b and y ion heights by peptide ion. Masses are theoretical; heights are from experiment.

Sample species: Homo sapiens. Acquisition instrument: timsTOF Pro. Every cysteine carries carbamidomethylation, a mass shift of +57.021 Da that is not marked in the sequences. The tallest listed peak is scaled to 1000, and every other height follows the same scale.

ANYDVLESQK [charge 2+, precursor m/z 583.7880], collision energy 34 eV
362.203,874 "y3"
491.246,598 "y4"
604.330,1000 "y5"
703.398,632 "y6"
818.425,207 "y7"
981.489,805 "y8"
1095.532,437 "y9"

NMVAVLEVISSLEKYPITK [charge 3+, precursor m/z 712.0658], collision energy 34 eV
246.091,576 "b2"
345.159,928 "b3"
416.196,1000 "b4"
458.297,768 "y4"
583.327,752 "y10++"
621.361,496 "y5"
639.869,648 "y11++"
689.403,264 "y12++"
749.456,632 "y6"
753.924,624 "y13++"
757.391,72 "b7"
810.466,768 "y14++"
860.001,816 "y15++"
878.498,448 "y7"
887.476,224 "b16++"
895.519,496 "y16++"
945.053,608 "y17++"
991.582,328 "y8"
1078.614,240 "y9"
1165.646,440 "y10"
1278.730,72 "y11"
1377.799,304 "y12"

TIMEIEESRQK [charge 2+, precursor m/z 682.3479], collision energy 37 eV
346.180,547 "b3"
475.222,489 "b4"
518.305,576 "y4"
647.347,690 "y5"
776.390,1000 "y6"
846.391,180 "b7"
889.474,381 "y7"
1018.516,151 "y8"
1089.525,345 "b9"
1149.557,151 "y9"

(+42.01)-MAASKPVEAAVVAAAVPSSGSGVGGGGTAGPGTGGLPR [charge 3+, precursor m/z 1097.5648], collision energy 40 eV
657.368,250 "y7"
843.414,37 "y21++"
1097.562,1000 "b25++"
1097.564,324 "y27++"
1097.566,799 "b11"
1097.570,246 "y13"
1154.584,307 "b27++"
1317.663,221 "b31++"

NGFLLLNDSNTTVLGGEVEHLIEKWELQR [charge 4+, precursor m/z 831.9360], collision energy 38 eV
319.140,542 "b3"
432.224,804 "b4"
545.308,607 "b5"
658.392,533 "b6"
676.378,589 "y10++"
731.383,467 "y5"
790.433,570 "y12++"
854.954,206 "y13++"
883.465,748 "y14++"
911.976,598 "y15++"
968.518,944 "y16++"
988.521,822 "y7"
1018.052,664 "y17++"
1068.576,1000 "y18++"
1088.537,607 "b10"
1119.100,794 "y19++"
1277.151,514 "y22++"
1334.172,458 "y23++"
1389.701,505 "b13"
1390.716,589 "y24++"

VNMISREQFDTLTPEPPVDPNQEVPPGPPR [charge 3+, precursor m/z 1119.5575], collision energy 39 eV
424.735,123 "y8++"
620.352,616 "y6"
798.412,959 "y15++"
881.427,877 "b15++"
911.460,1000 "y17++"
1028.014,959 "b18++"
1085.528,123 "b19++"
1090.564,123 "y10"
1187.617,603 "y11"
1498.765,671 "y14"

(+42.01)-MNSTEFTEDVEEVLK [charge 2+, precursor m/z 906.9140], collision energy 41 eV
288.101,1000 "b2"
359.265,627 "y3"
375.133,713 "b3"
476.181,575 "b4"
488.308,862 "y4"
605.224,787 "b5"
617.350,713 "y5"
716.419,255 "y6"
752.292,553 "b6"
831.446,989 "y7"
853.340,819 "b7"
960.488,713 "y8"
1061.536,702 "y9"
1196.478,223 "b10"
1208.604,734 "y10"
1337.647,638 "y11"

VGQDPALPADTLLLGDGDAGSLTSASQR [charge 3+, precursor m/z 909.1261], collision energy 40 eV
390.210,658 "y3"
461.247,987 "y4"
489.254,751 "y10++"
548.279,577 "y5"
568.273,631 "b6"
649.326,812 "y6"
661.303,671 "y14++"
681.357,1000 "b7"
717.845,362 "y15++"
762.410,429 "y7"
778.409,731 "b8"
849.442,322 "y8"
849.446,315 "b9"
906.464,530 "y9"
964.473,604 "b10"
974.485,383 "y20++"
977.501,60 "y10"
1065.521,74 "b11"
1092.528,289 "y11"
1149.549,503 "y12"
1264.576,235 "y13"
1291.689,309 "b13"
1321.598,369 "y14"